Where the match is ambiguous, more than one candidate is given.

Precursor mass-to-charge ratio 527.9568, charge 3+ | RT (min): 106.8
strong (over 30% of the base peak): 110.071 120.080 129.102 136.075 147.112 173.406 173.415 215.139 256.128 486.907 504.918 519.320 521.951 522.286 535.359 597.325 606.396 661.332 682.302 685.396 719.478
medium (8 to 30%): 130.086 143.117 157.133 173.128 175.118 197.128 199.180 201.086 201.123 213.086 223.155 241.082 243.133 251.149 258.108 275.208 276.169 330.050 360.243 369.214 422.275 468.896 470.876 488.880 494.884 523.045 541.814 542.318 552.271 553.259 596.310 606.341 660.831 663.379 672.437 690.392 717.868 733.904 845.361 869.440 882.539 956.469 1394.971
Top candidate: QELEAEYLAIFKK (firm)
Modified residues: none; Precursor error: +2.2 ppm; Cleavages seen: 10 of 12; Neutral mass: 1580.849 Da; Residues whose order the peaks leave open: Q1-E2, A5-E6
Peak assignments: 120.080 imm F, 129.102 y1-H2O+, 130.086 y1-NH3+, 136.075 imm Y, 147.112 y1+, 241.082 b2-NH3+, 258.108 b2+, 275.208 y2+, 360.243 y6++, 422.275 y3+, 521.951 prec-H2O+++, 522.286 prec-H2O+++ isotope, 535.359 y4+, 541.814 y9++, 542.318 y9++ isotope, 553.259 b5-H2O+, 597.325 y10-H2O++, 606.341 y10++, 606.396 y5+, 682.302 b6-H2O+, 719.478 y6+, 845.361 b7-H2O+, 882.539 y7+

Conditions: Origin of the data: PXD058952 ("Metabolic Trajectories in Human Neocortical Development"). The sample was prepared from Homo sapiens. Enzyme: trypsin. Run on Orbitrap Fusion, fragmented with HCD.